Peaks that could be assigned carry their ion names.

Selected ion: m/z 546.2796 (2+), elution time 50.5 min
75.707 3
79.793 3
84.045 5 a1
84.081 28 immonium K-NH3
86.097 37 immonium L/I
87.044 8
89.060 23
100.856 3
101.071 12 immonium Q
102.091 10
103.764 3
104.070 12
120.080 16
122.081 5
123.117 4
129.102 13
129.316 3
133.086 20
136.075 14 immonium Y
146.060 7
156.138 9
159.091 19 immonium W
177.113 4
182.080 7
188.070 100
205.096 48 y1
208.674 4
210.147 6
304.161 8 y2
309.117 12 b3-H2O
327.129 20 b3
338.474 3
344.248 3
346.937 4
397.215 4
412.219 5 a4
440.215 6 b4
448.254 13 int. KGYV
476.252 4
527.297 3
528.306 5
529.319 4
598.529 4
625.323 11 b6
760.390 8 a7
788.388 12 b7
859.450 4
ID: [Gln->pyro-Glu]-QSQIKGYVW (high)
Mods: cyclisation to pyroglutamate on the N-terminus; Precursor error: -0.1 ppm; Matched intensity: 46%; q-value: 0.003; Species: Homo sapiens; Order not shown by the fragments: Q1-Q3, K5-G6

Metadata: Sample species: Homo sapiens. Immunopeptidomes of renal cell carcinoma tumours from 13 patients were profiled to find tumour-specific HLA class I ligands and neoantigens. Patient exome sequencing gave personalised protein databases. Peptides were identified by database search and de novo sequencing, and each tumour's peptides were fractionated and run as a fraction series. Recorded for this sample: material: kidney tumour tissue; clinical group: renal cell carcinoma; extract: HLA class I immunopeptides (W6/32 immunoprecipitation); fraction: 5. Was there a digestion step? No, the peptides were measured without protease treatment. Data acquired on Q Exactive HF.